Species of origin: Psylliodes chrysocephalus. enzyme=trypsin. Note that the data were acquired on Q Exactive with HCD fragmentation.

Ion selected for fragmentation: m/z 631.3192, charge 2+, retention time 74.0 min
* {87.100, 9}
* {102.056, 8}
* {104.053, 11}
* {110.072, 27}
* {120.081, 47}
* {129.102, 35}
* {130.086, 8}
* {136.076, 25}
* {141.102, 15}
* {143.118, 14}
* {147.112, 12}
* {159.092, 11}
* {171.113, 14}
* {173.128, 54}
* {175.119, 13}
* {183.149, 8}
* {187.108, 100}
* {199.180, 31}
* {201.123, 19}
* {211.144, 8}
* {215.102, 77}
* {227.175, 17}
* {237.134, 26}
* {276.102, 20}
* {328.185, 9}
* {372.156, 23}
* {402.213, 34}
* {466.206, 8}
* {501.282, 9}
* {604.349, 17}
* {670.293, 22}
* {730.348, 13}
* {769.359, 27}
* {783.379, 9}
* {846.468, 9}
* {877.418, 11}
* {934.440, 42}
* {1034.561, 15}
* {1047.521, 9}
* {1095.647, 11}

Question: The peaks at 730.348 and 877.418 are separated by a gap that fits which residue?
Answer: A gap of 147.070 fits phenylalanine (F), residue mass 147.068.

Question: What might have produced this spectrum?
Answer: {"DVIGFNDVHVF": 0.90}

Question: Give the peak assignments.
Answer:
| m/z | ion |
|---|---|
| 187.11 | a2 |
| 215.10 | b2 |
| 120.08 | immonium F |
| 934.44 | y8 |
| 402.21 | y3 |
| 110.07 | immonium H |
| 237.13 | internal-VH |
| 143.12 | internal-IG-CO |
| 171.11 | internal-IG |
| 730.35 | y6 |
| 877.42 | y7 |
| 1047.52 | y9 |
| 501.28 | y4 |
| 328.19 | b3 |
| 466.21 | internal-NDVH |

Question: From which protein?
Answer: Apolipophorin (PSYICH_LOCUS3168, A0A9P0CET2), residues 3240 to 3250.